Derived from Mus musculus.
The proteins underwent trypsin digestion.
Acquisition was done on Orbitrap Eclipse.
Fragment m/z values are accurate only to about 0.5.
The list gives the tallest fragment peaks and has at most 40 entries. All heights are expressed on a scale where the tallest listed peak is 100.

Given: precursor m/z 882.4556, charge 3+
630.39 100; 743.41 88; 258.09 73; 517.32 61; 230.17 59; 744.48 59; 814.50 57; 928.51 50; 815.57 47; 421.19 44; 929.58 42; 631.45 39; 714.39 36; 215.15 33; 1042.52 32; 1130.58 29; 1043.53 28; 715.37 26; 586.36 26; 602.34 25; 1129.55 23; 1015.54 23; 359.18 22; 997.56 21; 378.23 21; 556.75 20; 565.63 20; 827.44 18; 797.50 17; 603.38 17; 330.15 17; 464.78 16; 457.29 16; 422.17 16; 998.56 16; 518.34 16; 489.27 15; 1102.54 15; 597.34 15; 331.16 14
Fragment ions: 597.34: y5; 797.50: y7; 457.29: b2; 586.36: b3; 714.39: b4; 827.44: b5; 928.51: b6; 464.78: b6++; 1015.54: b7; 997.56: b7-H2O
Ranked matches: {"(tmt)-VQEQLTSFWEENQSLATHIR": "90%"}
Modified residues: a TMT 6/10/11-plex tag on the N-terminus | Cleavages seen: 8 of 19 | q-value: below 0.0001 | Measured neutral mass: 2644.345 Da | Stretches of unproven order: V1-Q2, F8-Q13, S14-L15, A16-R20